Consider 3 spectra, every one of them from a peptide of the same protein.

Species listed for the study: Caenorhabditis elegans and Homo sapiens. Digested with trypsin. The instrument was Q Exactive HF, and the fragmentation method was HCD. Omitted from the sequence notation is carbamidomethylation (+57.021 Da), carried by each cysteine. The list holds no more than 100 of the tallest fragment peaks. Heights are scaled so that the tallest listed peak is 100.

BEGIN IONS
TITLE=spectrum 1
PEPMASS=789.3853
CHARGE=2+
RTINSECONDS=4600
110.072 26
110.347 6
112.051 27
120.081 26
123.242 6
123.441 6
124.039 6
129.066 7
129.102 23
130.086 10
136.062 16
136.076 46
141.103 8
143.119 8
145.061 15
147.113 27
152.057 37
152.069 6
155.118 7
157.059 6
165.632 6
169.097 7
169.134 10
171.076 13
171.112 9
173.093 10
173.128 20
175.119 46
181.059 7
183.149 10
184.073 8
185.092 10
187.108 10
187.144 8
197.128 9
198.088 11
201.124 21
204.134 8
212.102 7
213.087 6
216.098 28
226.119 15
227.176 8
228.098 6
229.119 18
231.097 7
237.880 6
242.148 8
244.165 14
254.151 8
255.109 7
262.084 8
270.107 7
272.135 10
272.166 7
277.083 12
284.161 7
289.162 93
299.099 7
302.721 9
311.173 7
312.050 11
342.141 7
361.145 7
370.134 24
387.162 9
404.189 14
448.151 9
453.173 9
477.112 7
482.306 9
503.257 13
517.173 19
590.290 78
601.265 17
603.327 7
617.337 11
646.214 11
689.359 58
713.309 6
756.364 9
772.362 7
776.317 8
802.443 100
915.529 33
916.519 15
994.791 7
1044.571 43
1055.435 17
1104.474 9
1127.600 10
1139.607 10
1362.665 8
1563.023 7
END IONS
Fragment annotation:
ion	m/z
GA internal	129.066
b2	145.061
VS-H2O internal	169.097
y1	175.119
VS internal	187.108
b3-H2O	198.088
b3	216.098
II internal	227.176
b4-H2O	255.109
NM[Oxidation] internal	262.084
y2-NH3	272.135
M[Oxidation]E internal	277.083
y2	289.162
b5-NH3	370.134
b5	387.162
y3	404.189
GNM[Oxidation]E internal	448.151
y4	503.257
b6-NH3	517.173
y5	590.290
b7-NH3	646.214
y6	689.359
y7	802.443
y8	915.529
y9	1044.571
y10-CH4SO	1127.600
y12	1362.665
Sequence: SGAGNM[Oxidation]EIIVSVDNR (prob. 0.99)

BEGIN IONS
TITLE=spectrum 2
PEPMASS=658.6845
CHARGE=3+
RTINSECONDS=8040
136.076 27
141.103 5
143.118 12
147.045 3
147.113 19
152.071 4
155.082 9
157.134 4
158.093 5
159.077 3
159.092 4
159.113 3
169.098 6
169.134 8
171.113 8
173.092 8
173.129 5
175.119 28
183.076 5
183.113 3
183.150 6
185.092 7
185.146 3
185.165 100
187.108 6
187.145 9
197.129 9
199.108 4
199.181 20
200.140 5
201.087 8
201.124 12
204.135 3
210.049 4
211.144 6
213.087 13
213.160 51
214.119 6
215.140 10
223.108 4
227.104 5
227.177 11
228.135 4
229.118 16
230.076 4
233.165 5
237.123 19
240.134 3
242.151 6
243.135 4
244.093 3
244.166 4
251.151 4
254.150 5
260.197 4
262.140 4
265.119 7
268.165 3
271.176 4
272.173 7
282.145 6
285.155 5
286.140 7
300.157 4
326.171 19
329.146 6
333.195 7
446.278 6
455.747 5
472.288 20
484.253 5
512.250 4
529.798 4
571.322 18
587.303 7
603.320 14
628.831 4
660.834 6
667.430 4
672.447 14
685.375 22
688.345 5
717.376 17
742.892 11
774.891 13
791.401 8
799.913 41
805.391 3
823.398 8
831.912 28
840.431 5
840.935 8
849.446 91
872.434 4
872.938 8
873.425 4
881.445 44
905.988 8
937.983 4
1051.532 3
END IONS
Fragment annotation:
ion	m/z
y1-NH3	158.093
y1	175.119
a2	185.165
b2	213.160
y2-NH3	271.176
VND internal	329.146
y8^2+	472.288
y9^2+	529.798
y10-CH4SO^2+	571.322
y10^2+	603.320
y11-CH4SO^2+	628.831
y11^2+	660.834
y6	672.447
y12-CH4SO^2+	685.375
y12^2+	717.376
y13-CH4SO^2+	742.892
y13^2+	774.891
y14-CH4SO^2+	799.913
y14-NH3^2+	823.398
y14^2+	831.912
y15-CH4SO^2+	849.446
y15-H2O^2+	872.434
y15-NH3^2+	872.938
y15^2+	881.445
y16-CH4SO^2+	905.988
y16^2+	937.983
Sequence: VIVNDLDM[Oxidation]DRDGTLLLR (prob. 0.99)

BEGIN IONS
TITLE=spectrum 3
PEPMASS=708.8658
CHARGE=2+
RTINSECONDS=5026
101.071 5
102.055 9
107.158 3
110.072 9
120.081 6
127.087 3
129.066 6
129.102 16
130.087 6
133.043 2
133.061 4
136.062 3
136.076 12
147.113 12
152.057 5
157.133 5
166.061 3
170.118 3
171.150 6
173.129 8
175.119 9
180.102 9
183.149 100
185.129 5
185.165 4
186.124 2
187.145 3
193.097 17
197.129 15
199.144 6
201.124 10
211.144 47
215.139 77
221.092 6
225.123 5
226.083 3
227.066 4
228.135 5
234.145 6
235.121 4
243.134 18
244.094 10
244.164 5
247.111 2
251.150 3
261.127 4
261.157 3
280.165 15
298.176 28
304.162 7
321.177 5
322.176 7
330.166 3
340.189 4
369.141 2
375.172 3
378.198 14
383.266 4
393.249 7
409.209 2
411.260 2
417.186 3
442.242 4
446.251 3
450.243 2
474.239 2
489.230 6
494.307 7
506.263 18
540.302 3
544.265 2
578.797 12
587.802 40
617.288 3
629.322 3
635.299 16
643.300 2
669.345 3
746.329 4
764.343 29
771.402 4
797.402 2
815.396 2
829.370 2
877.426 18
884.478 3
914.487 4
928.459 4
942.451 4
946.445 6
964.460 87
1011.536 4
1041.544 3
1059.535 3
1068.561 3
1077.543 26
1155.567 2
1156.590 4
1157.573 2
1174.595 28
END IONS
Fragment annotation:
ion	m/z
immonium Q	101.071
a1	102.055
y1-H2O	129.102
y1-NH3	130.087
y1	147.113
LS-CO internal	173.129
IP-CO internal	183.149
LS internal	201.124
IP internal	211.144
a2	215.139
b2-H2O	225.123
y2	234.145
b2	243.134
PLS-H2O internal	280.165
PLS internal	298.176
y3	321.177
b3-H2O	322.176
SIE internal	330.166
b3	340.189
y4	378.198
IPLS internal	411.260
y5-NH3	489.230
y5	506.263
b5	540.302
y11-H2O^2+	578.797
y11^2+	587.802
y6-H2O	617.288
y6	635.299
PLSIEE internal	669.345
y7-H2O	746.329
y7	764.343
y8	877.426
y9-H2O	946.445
y9	964.460
y10-H2O	1059.535
y10	1077.543
y11-H2O	1156.590
y11-NH3	1157.573
y11	1174.595
Sequence: EIPLSIEEQGSSK (prob. 0.99)

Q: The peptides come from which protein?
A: Calponin-homology (CH) domain-containing protein (fln-2, D0VWL6, Caenorhabditis elegans).